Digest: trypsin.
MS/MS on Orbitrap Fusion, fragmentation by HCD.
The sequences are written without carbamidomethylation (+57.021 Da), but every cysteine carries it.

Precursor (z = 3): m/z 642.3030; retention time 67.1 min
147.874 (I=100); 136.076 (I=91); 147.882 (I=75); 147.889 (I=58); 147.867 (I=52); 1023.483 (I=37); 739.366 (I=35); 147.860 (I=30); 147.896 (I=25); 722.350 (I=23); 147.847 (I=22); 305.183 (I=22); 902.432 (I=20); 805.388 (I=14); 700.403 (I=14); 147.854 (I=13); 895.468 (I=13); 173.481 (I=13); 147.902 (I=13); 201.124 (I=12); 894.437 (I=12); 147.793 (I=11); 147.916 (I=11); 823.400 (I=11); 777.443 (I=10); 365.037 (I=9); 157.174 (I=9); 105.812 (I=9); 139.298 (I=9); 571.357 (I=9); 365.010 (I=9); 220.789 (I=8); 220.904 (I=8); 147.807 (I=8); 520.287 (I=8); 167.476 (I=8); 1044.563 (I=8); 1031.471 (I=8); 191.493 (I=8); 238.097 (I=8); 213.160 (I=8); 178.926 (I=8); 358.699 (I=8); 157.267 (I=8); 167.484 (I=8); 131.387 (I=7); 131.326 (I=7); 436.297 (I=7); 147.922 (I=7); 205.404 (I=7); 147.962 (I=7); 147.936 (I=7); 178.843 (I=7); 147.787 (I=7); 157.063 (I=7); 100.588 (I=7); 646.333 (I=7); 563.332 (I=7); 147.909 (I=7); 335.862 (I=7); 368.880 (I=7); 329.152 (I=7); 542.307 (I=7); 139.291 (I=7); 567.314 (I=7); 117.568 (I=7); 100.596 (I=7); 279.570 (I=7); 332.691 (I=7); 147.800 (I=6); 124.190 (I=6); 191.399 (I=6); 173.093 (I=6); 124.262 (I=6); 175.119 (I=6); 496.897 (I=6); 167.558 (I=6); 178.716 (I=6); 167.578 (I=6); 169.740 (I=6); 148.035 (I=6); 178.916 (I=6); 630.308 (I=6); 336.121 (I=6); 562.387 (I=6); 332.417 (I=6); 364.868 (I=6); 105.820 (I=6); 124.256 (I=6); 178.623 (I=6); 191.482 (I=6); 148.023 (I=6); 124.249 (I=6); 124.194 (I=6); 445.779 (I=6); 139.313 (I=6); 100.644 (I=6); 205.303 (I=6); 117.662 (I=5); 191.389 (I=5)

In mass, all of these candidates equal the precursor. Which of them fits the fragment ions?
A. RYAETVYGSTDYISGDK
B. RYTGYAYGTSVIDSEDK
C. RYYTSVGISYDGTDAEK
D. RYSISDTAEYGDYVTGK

D = RYSISDTAEYGDYVTGK.

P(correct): 0.99
Matched peaks: 136.076 is immonium Y; 305.183 is y3; 336.121 is internal YGD; 520.287 is b4; 567.314 is y5; 722.350 is b6; 739.366 is y7; 805.388 is b7-18; 823.400 is b7; 894.437 is b8; 902.432 is y8; 1023.483 is b9; 1031.471 is y9